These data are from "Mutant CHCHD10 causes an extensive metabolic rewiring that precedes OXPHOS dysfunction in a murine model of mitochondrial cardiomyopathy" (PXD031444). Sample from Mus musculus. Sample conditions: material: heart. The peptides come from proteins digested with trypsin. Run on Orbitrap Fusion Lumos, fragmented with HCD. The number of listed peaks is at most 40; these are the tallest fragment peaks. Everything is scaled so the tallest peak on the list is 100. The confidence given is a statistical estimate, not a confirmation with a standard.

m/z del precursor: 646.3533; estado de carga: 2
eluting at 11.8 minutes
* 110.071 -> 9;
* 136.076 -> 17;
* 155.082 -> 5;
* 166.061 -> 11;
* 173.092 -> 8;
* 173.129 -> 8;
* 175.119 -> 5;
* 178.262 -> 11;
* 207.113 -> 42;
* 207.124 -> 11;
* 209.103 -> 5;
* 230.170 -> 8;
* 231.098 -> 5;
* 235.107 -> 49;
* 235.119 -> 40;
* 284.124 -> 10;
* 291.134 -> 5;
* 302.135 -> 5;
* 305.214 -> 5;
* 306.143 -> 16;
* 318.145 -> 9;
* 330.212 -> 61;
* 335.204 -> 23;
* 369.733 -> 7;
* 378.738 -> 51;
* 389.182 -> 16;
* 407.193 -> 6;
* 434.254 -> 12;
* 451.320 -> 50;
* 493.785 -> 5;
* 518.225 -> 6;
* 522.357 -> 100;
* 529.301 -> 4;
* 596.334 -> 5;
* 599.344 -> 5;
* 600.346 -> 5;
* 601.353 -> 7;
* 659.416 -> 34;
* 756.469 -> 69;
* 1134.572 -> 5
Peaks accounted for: immonium H at 110.071, immonium Y at 136.076, internal AT-H2O at 155.082, internal AT at 173.092, a2 at 207.113, internal PH-CO at 207.124, internal HA at 209.103, internal TE at 231.098, b2 at 235.107, internal PH at 235.119, internal ATE-H2O at 284.124, internal ATE at 302.135, whole tag at 305.214, b3 at 306.143, y4++ at 378.738, b4-H2O at 389.182, b4 at 407.193, y5-H2O++ at 434.254, y1 at 451.320, y6++ at 493.785, b5-H2O at 518.225, y2 at 522.357, y7++ at 529.301, y3 at 659.416, y4 at 756.469
Proposed peptides:
- AYATEPHAK[TMTpro]: 0.99
Modifications: a TMTpro tag on K9; Calculated mass: 1290.6893 Da; Mass error: +2.1 ppm; Share of listed intensity explained: 77%; Protein: Troponin I, cardiac muscle (Tnni3, P48787); Location: 29-37; Neutral mass: 1290.692 Da; Stretches of unproven order: A1-Y2